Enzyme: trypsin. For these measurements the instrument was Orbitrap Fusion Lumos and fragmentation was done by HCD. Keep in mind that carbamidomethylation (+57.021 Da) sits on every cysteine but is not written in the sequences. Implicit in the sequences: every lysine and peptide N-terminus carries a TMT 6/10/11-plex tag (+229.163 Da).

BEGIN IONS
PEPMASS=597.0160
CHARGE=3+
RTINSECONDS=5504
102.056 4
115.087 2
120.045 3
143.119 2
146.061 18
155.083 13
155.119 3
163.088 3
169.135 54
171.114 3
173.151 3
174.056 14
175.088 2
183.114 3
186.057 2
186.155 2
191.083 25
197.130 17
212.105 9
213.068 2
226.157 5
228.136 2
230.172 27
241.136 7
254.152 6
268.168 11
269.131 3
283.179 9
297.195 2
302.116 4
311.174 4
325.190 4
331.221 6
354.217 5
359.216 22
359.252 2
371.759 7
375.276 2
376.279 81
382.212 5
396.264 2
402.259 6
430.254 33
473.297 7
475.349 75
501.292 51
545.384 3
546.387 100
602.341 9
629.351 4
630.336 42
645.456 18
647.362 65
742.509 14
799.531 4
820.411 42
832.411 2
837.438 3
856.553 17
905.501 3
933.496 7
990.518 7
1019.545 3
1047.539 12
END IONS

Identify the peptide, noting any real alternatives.
1. EAAEW(kyn)IGGPVAVK, 0.90

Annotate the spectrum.
376.279	y1+
475.349	y2+
546.387	y3+
645.456	y4+
742.509	y5+
371.759	y5++
799.531	y6+
856.553	y7+
359.216	b1+
430.254	b2+
501.292	b3+
630.336	b4+
820.411	b5+
933.496	b6+
990.518	b7+
1047.539	b8+
359.252	y1-NH3+
331.221	a1+
402.259	a2+
473.297	a3+
602.341	a4+
905.501	a6+
1019.545	a8+
143.119	int IG-CO
155.083	int GP
169.135	int PV-CO
171.114	int IG
197.130	int PV
212.105	int GGP
228.136	int IGG
254.152	int GPV
268.168	int PVA
311.174	int GGPV
325.190	int IGGP
102.056	immonium E
230.172	intact tag

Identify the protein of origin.
Succinate--CoA ligase (ADP-forming) (Dhaf_3089, B8G051), residues 34 to 46.